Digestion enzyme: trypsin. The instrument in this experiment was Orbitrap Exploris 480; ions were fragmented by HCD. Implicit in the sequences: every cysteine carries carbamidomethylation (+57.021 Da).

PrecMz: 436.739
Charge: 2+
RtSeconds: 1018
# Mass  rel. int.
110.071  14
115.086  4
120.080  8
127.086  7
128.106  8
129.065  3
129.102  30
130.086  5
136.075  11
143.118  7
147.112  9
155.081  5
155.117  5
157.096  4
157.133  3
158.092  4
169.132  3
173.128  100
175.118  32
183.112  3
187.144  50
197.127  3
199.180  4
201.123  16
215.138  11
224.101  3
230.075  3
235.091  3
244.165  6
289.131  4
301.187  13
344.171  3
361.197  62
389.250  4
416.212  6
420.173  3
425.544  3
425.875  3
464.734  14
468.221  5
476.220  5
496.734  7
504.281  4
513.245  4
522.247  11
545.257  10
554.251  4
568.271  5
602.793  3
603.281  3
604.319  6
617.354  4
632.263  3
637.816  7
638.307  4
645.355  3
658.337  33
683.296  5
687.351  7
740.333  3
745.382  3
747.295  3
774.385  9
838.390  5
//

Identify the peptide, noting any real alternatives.
- TLIEDGPK: high, 99%

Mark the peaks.
  129.102 y1-H2O
  130.086 y1-NH3
  147.112 y1
  187.144 a2
  197.127 b2-H2O
  215.138 b2
  244.165 y2
  301.187 y3
  416.212 y4
  545.257 y5
  658.337 y6

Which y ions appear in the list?
y1, y2, y3, y4, y5 and y6.

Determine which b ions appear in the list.
b2.

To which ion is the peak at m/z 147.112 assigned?
The signal at m/z 147.112 is annotated y1: the last residue (K), charge 1+.